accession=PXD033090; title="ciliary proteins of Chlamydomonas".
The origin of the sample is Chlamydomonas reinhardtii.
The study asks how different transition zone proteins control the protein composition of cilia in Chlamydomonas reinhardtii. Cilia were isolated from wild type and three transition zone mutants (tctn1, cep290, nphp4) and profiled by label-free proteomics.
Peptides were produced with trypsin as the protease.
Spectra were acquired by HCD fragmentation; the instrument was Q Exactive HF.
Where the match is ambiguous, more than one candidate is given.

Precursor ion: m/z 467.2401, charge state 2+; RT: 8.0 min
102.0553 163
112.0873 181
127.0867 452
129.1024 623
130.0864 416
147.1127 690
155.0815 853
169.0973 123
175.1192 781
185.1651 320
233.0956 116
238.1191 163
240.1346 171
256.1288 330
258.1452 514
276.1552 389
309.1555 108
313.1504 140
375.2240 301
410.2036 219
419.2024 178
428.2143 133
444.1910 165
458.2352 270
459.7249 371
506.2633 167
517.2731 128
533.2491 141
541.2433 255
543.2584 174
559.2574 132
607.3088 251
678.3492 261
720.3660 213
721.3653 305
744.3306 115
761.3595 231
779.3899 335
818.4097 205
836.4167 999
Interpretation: PGTATMVEK (99%)
Mods: none | Monoisotopic mass: 932.4637 Da | Precursor mass error: +2.1 ppm | Intensity explained: 69% | Bonds covered: 8 of 8 | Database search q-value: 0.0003 | Source protein: Flagellar associated protein (CHLRE_03g171900v5, A0A2K3DX53) | Location: 148-156 | Measured neutral mass: 932.466 Da | Stretches of unproven order: none
Fragment matches:
102.0553 163 imm E
112.0873 181 ?
127.0867 452 a2
129.1024 623 y1-H2O
130.0864 416 y1-NH3
147.1127 690 y1
155.0815 853 b2
169.0973 123 ?
175.1192 781 ?
185.1651 320 ?
233.0956 116 TM internal
238.1191 163 b3-H2O
240.1346 171 ?
256.1288 330 b3
258.1452 514 y2-H2O
276.1552 389 y2
309.1555 108 b4-H2O
313.1504 140 ?
375.2240 301 y3
410.2036 219 b5-H2O
419.2024 178 ?
428.2143 133 b5
444.1910 165 ?
458.2352 270 prec-H2O(2+)
459.7249 371 ?
506.2633 167 y4
517.2731 128 ?
533.2491 141 ?
541.2433 255 b6-H2O
543.2584 174 ?
559.2574 132 b6
607.3088 251 y5
678.3492 261 y6
720.3660 213 ?
721.3653 305 ?
744.3306 115 ?
761.3595 231 ?
779.3899 335 y7
818.4097 205 y8-H2O
836.4167 999 y8